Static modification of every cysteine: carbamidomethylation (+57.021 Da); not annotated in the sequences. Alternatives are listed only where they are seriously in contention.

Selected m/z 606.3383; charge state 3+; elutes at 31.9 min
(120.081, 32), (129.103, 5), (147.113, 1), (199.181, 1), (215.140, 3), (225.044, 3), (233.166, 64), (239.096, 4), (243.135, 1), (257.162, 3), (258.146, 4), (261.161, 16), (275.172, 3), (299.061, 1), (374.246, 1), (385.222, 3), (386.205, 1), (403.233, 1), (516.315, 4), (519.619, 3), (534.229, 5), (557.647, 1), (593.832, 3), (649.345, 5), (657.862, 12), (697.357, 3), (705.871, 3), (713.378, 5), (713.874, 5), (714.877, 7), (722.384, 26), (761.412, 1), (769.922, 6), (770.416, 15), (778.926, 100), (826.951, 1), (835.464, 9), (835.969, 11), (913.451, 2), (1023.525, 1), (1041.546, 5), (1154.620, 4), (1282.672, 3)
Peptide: FILEQQEREKLQQK (prob. 0.99)
Mods: none
Chemical formula: C80H133N23O25
Theoretical neutral mass: 1815.9843 Da
Intensity explained: 89%
Protein match: Hyaluronan mediated motility receptor (HMMR, O75330)
Position in protein: 325-338
Precursor neutral mass: 1815.993 Da
Annotation:
(120.081, 32) [imm F], (129.103, 5) [y1-H2O+], (147.113, 1) [y1+], (199.181, 1) [n/a], (215.140, 3) [internal LE-CO], (225.044, 3) [n/a], (233.166, 64) [a2+], (239.096, 4) [n/a], (243.135, 1) [internal LE], (257.162, 3) [y2-H2O+], (258.146, 4) [y2-NH3+], (261.161, 16) [b2+], (275.172, 3) [y2+], (299.061, 1) [n/a], (374.246, 1) [b3+], (385.222, 3) [y3-H2O+], (386.205, 1) [y3-NH3+], (403.233, 1) [y3+], (516.315, 4) [y4+], (519.619, 3) [y12+++], (534.229, 5) [n/a], (557.647, 1) [n/a], (593.832, 3) [y9++], (649.345, 5) [y10-NH3++], (657.862, 12) [y10++], (697.357, 3) [n/a], (705.871, 3) [n/a], (713.378, 5) [y11-H2O++], (713.874, 5) [y11-NH3++], (714.877, 7) [n/a], (722.384, 26) [y11++], (761.412, 1) [n/a], (769.922, 6) [y12-H2O++], (770.416, 15) [y12-NH3++], (778.926, 100) [y12++], (826.951, 1) [b13-H2O++], (835.464, 9) [y13++], (835.969, 11) [y13++ 13C], (913.451, 2) [n/a], (1023.525, 1) [n/a], (1041.546, 5) [n/a], (1154.620, 4) [n/a], (1282.672, 3) [n/a]

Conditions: The biological material was derived from Homo sapiens. The digest was prepared with trypsin. Note that fragmentation was by HCD.